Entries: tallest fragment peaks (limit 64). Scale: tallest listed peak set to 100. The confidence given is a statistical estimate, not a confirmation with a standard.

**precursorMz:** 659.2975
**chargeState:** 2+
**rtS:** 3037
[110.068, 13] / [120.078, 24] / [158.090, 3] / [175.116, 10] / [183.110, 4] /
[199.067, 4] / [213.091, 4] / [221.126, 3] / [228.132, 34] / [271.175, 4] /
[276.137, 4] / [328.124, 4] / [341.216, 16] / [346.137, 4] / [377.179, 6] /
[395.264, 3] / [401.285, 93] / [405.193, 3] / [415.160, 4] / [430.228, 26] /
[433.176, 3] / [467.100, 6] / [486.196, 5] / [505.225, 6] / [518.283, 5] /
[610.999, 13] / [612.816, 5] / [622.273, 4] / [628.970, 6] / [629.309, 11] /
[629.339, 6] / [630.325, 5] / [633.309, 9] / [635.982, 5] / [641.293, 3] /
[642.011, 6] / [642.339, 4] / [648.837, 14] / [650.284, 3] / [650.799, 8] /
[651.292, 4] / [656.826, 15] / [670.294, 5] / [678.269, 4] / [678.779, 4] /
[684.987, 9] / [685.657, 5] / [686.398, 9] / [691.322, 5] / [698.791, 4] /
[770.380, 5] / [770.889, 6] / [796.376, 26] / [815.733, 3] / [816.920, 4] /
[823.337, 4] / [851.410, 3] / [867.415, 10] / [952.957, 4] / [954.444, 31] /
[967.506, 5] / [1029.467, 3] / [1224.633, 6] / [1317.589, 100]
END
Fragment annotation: 346.137 (b3-H2O) | 433.176 (b4-H2O) | 518.283 (y4) | 633.309 (y5) | 650.284 (prec-H2O++) | 796.376 (y6) | 867.415 (y7) | 954.444 (y8) | 1317.589 (prec)
Call: ESFSAYDLEEK
Probability correct: 99%
Also possible: -
PTMs: none
Formula: C58H84N12O23
Precursor error: +2.4 ppm
Intensity explained: 29%
Bond coverage: 5 of 10
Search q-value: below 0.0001
Taxon: Cuniculiplasma divulgatum
Neutral mass: 1316.580 Da

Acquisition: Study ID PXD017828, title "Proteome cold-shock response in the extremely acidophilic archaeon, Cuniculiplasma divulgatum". Organism of origin: Cuniculiplasma divulgatum. Recorded for this sample: strain: S5 (JCM 30642T); material: cells; medium: modified DSMZ medium 88. The protease here was trypsin.